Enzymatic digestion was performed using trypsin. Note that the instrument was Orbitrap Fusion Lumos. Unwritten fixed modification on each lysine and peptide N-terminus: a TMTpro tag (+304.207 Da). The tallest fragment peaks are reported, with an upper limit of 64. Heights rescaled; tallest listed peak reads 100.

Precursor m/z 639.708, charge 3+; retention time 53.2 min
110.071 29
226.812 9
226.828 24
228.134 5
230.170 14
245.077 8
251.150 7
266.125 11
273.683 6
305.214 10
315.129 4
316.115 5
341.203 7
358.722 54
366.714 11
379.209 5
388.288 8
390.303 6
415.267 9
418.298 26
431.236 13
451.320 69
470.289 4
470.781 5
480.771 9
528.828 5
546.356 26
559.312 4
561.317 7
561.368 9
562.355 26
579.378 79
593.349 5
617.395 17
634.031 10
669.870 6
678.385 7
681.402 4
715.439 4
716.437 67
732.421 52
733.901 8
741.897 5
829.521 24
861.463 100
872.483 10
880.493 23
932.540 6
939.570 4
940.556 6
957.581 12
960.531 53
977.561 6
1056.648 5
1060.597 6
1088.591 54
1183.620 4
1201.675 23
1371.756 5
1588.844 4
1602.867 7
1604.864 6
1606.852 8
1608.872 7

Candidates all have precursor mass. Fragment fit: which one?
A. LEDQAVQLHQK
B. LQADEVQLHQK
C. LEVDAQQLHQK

B, namely LQADEVQLHQK.

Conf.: 99%
Peak annotations: 861.463 is b(5), 579.378 is y(2), 451.320 is y(1), 716.437 is y(3), 1088.591 is b(7), 358.722 is y(3)(2+), 960.531 is b(6), 732.421 is b(4), 110.071 is H immonium, 546.356 is b(2), 418.298 is b(1), 562.355 is y(2)-NH3, 829.521 is y(4), 1201.675 is b(8), 617.395 is b(3), 957.581 is y(5), 266.125 is internal HQ, 305.214 is tag ion, 634.031 is prec-NH3(3+), 561.368 is y(2)-H2O, 415.267 is y(4)(2+), 733.901 is b(10)(2+), 245.077 is internal DE, 251.150 is internal LH, 932.540 is a(6), 669.870 is b(9)(2+), 390.303 is a(1), 1060.597 is a(7), 940.556 is y(5)-NH3, 593.349 is y(7)(2+), 528.828 is y(6)(2+), 228.134 is internal VQ, 379.209 is internal QLH, 1371.756 is y(9), 1056.648 is y(6), 470.781 is y(5)-NH3(2+), 316.115 is internal ADE, 741.897 is y(10)-NH3(2+), 315.129 is internal QAD